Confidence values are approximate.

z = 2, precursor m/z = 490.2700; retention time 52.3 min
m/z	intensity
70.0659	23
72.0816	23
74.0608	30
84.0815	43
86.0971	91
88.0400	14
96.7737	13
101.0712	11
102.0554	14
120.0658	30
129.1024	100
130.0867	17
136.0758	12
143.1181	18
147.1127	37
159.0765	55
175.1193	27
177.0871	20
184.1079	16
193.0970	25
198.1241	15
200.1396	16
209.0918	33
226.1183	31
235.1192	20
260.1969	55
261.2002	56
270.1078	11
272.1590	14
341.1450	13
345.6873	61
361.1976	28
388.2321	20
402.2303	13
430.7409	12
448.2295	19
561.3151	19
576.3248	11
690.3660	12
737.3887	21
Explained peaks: 70.07 Imm-P | 72.08 Imm-V | 74.06 Imm-T | 84.08 Imm-K-NH3 | 86.10 Imm-L/I | 102.06 y1-H2O | 120.07 y1 | 159.08 y2-H2O | 177.09 y2 | 226.12 b2-NH3 | 272.16 y3-H2O | 345.69 b6++ | 402.23 b7++ | 430.74 b8++ | 448.23 internal-PHVN | 561.32 internal-PHVNI | 576.32 b5 | 690.37 b6 | 737.39 y7
Likeliest peptide: NKPHVNIGT (firm)
Chemical formula: C42H70N14O13
Mass error: +0.8 ppm
Share of listed intensity explained: 49%
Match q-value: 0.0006
Precursor neutral mass: 978.525 Da
Cleavage: one end was not made by the enzyme

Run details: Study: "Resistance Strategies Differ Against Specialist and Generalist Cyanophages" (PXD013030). Recorded for this sample: organism: Synechococcus; treatment: cyanophage infection. Peptides were generated by digestion with trypsin. Spectra from Q Exactive, fragmentation method HCD.